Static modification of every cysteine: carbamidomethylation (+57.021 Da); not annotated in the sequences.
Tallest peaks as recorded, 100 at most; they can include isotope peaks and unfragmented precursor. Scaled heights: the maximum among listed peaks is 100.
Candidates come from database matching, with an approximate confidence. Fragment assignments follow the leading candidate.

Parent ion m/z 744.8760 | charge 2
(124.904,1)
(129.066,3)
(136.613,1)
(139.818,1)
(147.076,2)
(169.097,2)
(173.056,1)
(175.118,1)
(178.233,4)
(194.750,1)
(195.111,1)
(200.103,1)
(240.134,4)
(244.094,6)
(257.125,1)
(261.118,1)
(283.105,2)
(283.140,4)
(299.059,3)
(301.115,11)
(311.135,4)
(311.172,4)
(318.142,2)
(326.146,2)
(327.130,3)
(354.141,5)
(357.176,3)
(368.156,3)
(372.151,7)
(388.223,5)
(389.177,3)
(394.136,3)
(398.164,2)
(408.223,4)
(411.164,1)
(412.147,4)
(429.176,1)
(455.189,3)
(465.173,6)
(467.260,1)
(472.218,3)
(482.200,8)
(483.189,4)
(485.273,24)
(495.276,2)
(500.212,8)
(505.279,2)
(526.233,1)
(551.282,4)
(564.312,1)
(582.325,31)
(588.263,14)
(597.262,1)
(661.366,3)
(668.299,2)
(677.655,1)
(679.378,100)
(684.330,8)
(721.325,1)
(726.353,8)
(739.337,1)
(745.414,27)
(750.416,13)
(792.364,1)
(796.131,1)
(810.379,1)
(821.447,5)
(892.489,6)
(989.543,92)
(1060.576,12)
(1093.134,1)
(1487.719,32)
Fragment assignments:
388.22 → y4
485.27 → y5 +P
582.33 → y6 +P
679.38 → y7 +P
750.42 → y8 +A
821.45 → y9 +A
892.49 → y10 +A
989.54 → y11 +P
495.28 → y11²⁺
1060.58 → y12 +A
129.07 → b2 +GA
301.12 → b4 +GD
429.18 → b5 +Q
500.21 → b6 +A
597.26 → b7 +P
668.30 → b8 +A
739.34 → b9 +A
810.38 → b10 +A
467.26 → y5-H2O
564.31 → y6-H2O
661.37 → y7-H2O
283.11 → b4-H2O
411.16 → b5-H2O
412.15 → b5-NH3
482.20 → b6-H2O
483.19 → b6-NH3
721.33 → b9-H2O
792.36 → b10-H2O
472.22 → a6
169.10 → int(AP)
173.06 → int(GD)
195.11 → int(PP)
200.10 → int(QA)
240.13 → int(APA)
244.09 → int(DQ)
311.17 → int(APAA)
372.15 → int(AGDQ)
408.22 → int(PAAAP)
505.28 → int(PAAAPP)
Top hit: GAGDQAPAAAPPPPGSK (confidence 99%)
Molecular formula: C64H101N19O22
Calculated monoisotopic mass: 1487.7369 Da
Mass error: +0.4 ppm
Cleavages seen: 11 of 16
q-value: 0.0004
Observed mass: 1487.737 Da

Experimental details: Organisms in this study: Spodoptera frugiperda and Trichoplusia ni. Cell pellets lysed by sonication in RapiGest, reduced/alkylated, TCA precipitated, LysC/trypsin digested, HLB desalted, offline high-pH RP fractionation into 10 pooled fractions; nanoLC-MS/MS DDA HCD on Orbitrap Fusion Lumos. Digest: trypsin. Fragments with a clear isotope pattern were recalculated as singly charged ions.